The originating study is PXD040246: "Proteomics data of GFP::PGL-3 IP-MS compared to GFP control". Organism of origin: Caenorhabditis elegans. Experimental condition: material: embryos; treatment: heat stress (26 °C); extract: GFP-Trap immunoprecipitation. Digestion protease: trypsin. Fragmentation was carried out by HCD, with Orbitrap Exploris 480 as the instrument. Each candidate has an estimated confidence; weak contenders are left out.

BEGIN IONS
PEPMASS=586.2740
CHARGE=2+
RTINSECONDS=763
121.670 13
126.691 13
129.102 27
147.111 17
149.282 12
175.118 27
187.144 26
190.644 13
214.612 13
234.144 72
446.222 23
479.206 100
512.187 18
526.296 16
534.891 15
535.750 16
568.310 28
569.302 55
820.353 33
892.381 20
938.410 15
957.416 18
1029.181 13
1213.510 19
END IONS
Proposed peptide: TLHDC[+57.0215]VPDSK, 99%
Mods: carbamidomethylation on C5
Calculated mass: 1170.5339 Da
Precursor mass error: -0.4 ppm
Cleavages seen: 6 of 9
Protein match: Chimerin 2 (chin-1, Q965N4)
Location: 217-226
Measured neutral mass: 1170.533 Da
Ions assigned:
* 129.10 = y1-H2O
* 147.11 = y1
* 187.14 = a2
* 234.14 = y2
* 446.22 = y4
* 479.21 = y8++
* 512.19 = HDC[+57.0215]V internal
* 535.75 = y9++
* 820.35 = y7
* 938.41 = b8
* 957.42 = y8